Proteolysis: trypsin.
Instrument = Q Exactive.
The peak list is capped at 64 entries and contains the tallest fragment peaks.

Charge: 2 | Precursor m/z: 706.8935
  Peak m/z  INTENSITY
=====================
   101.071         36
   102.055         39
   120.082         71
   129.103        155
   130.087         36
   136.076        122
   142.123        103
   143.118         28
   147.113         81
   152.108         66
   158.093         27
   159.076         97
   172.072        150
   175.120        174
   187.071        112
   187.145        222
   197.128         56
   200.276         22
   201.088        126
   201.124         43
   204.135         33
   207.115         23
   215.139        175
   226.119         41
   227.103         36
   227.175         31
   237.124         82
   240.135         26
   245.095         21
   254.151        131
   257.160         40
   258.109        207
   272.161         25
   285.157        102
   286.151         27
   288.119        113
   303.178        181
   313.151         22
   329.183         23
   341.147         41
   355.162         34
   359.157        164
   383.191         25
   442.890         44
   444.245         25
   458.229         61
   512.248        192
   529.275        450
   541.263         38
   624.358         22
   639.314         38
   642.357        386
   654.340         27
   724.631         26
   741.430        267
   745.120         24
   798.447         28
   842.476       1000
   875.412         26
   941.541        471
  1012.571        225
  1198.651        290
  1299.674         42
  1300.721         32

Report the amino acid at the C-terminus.
Arginine, i.e. R.

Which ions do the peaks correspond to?
y1 (175.120), y2 (303.178), y4 (529.275), y5 (642.357), y6 (741.430), y7 (842.476), y8 (941.541), y9 (1012.571), y11 (1198.651), b2 (215.139), b3 (272.161), y1-NH3 (158.093), y2-NH3 (286.151), y4-NH3 (512.248), y5-H2O (624.358), b2-H2O (197.128), b3-H2O (254.151), b4-H2O (383.191), b7-H2O (654.340), a2 (187.145), TG internal (159.076), GE internal (187.071), EA internal (201.088), VT internal (201.124), PE internal (227.103), EQ internal (258.109), TGE internal (288.119), PEQ internal (355.162), TGEA internal (359.157), imm(Q) (101.071), imm(E) (102.055)

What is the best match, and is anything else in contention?
LTGEAVTVLPEQR
Match confidence: almost certain

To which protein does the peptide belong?
Carbohydrate kinase, FGGY family protein (FUT82_04330, A0A0B7GVZ8, Treponema phagedenis), residues 135 to 147.

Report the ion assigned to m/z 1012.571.
At m/z 1012.571 the ion is y9, which denotes the last 9 residues (AVTVLPEQR), charge 1+.